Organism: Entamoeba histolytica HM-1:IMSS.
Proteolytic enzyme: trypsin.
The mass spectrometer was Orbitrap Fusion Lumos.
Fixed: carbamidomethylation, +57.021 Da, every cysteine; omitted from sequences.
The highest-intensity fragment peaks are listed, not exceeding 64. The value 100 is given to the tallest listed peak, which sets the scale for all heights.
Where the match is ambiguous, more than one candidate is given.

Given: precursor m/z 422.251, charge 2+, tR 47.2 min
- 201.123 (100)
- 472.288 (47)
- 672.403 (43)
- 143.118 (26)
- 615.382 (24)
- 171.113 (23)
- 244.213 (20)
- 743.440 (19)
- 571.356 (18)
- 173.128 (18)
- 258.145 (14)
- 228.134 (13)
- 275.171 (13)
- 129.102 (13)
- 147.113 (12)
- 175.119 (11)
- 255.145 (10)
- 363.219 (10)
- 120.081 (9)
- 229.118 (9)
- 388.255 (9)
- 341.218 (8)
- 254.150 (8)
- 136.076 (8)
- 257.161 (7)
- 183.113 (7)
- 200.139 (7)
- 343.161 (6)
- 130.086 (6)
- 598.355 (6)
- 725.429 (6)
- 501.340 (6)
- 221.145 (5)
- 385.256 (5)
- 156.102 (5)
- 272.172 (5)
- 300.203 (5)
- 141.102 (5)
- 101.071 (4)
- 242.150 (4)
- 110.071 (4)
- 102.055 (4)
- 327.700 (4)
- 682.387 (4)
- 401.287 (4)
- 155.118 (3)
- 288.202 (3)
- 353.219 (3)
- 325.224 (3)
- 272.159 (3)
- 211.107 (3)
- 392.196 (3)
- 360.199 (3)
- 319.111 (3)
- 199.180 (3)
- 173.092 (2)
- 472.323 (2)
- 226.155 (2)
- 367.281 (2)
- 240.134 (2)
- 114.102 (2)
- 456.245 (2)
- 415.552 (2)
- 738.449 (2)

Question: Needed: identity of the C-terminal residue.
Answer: Residue: lysine (K).

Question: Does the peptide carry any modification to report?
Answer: None to report.

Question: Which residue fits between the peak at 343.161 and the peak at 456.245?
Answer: gap=113.084; residue=leucine or isoleucine (L/I); residue mass=113.084

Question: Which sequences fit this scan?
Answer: DINLIQK [90%]; DLNIIQK [5%]
I/L variants: identical fragment masses.

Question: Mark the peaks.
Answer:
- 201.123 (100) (a2)
- 472.288 (47) (?)
- 672.403 (43) (?)
- 143.118 (26) (?)
- 615.382 (24) (y5)
- 171.113 (23) (?)
- 244.213 (20) (?)
- 743.440 (19) (?)
- 571.356 (18) (?)
- 173.128 (18) (?)
- 258.145 (14) (y2-NH3)
- 228.134 (13) (?)
- 275.171 (13) (y2)
- 129.102 (13) (y1-H2O)
- 147.113 (12) (y1)
- 175.119 (11) (?)
- 255.145 (10) (?)
- 363.219 (10) (?)
- 120.081 (9) (?)
- 229.118 (9) (b2)
- 388.255 (9) (y3)
- 341.218 (8) (internal INL)
- 254.150 (8) (?)
- 136.076 (8) (?)
- 257.161 (7) (y2-H2O)
- 183.113 (7) (?)
- 200.139 (7) (?)
- 343.161 (6) (b3)
- 130.086 (6) (y1-NH3)
- 598.355 (6) (y5-NH3)
- 725.429 (6) (?)
- 501.340 (6) (y4)
- 221.145 (5) (?)
- 385.256 (5) (?)
- 156.102 (5) (?)
- 272.172 (5) (?)
- 300.203 (5) (?)
- 141.102 (5) (?)
- 101.071 (4) (imm. Q)
- 242.150 (4) (?)
- 110.071 (4) (?)
- 102.055 (4) (?)
- 327.700 (4) (?)
- 682.387 (4) (?)
- 401.287 (4) (?)
- 155.118 (3) (?)
- 288.202 (3) (?)
- 353.219 (3) (?)
- 325.224 (3) (?)
- 272.159 (3) (?)
- 211.107 (3) (b2-H2O)
- 392.196 (3) (?)
- 360.199 (3) (?)
- 319.111 (3) (?)
- 199.180 (3) (?)
- 173.092 (2) (?)
- 472.323 (2) (?)
- 226.155 (2) (?)
- 367.281 (2) (?)
- 240.134 (2) (?)
- 114.102 (2) (?)
- 456.245 (2) (b4)
- 415.552 (2) (?)
- 738.449 (2) (?)

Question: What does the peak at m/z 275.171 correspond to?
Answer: At m/z 275.171 the ion is y2, which denotes the last 2 residues (QK), charge 1+.